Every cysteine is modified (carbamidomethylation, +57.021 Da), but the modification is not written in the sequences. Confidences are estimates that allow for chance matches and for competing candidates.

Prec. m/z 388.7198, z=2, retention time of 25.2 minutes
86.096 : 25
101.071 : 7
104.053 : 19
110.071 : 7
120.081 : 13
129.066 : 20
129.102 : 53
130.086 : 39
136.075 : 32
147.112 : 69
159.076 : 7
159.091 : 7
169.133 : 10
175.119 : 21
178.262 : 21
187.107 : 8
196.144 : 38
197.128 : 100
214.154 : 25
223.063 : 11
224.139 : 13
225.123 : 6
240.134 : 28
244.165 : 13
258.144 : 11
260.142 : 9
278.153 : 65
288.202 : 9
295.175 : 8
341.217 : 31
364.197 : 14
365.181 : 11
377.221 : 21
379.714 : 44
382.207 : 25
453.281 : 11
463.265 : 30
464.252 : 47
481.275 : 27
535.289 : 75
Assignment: QIASVMK (confidence 0.99)
Modifications: none; Chemical formula: C33H61N9O10S; Calculated mass: 775.4262 Da; Explained intensity: 61%; Bond coverage: 5 of 6; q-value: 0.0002; Protein: Aspartate aminotransferase (GOT1, A0A096P648); Location: 208-214; Measured neutral mass: 775.425 Da
Peak assignments: 86.096 = immonium L/I, 101.071 = a1, 104.053 = immonium M, 129.102 = y1-H2O, 130.086 = y1-NH3, 147.112 = y1, 159.076 = internal-AS, 187.107 = internal-SV, 214.154 = a2, 224.139 = b2-H2O, 225.123 = b2-NH3, 240.134 = internal-ASV-H2O, 258.144 = internal-ASV, 260.142 = y2-H2O, 278.153 = y2, 295.175 = b3-H2O, 377.221 = y3, 379.714 = p-H2O 2+, 382.207 = b4-H2O, 464.252 = y4, 481.275 = b5-H2O, 535.289 = y5

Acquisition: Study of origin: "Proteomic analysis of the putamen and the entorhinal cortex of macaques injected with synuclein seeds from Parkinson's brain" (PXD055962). Sample conditions: organism: Papio (baboon). Protease: trypsin. Fragmentation was carried out by HCD, with Orbitrap Fusion Lumos as the instrument.